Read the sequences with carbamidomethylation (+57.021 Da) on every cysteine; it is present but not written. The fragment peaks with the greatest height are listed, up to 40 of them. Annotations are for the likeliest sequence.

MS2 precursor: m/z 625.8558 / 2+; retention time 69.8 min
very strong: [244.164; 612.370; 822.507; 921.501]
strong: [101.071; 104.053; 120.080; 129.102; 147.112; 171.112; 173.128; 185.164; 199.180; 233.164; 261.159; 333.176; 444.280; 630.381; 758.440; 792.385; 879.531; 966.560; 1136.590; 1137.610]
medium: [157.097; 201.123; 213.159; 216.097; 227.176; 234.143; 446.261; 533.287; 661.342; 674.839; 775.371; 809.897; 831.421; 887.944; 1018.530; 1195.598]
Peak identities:
147.112 y1 +K
234.143 y2 +S
444.280 y4 +PI
612.370 y6 +PA
822.507 y8 +PL
879.531 y9 +G
966.560 y10 +S
171.112 b2 +IG
129.102 y1-H2O
Suggested sequence: IGNSGPLPAPISK
Assignment confidence: 99%
Next best: none found
Theoretical neutral mass: 1249.7030 Da
Bonds covered: 8 of 12
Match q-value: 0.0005
Measured neutral mass: 1249.697 Da
Cleavage: one end was not made by the enzyme
Order taken from the database: I1-G2, P6-L7, P8-A9, P10-I11

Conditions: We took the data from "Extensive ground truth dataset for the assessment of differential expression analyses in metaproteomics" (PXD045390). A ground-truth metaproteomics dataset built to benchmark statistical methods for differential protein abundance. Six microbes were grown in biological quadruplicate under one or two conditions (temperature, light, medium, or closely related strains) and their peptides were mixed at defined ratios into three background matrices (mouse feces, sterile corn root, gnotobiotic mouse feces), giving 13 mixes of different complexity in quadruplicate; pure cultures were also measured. Digestion of the proteins employed trypsin. The mass spectrometer used was Orbitrap Exploris 480, with HCD as the fragmentation method.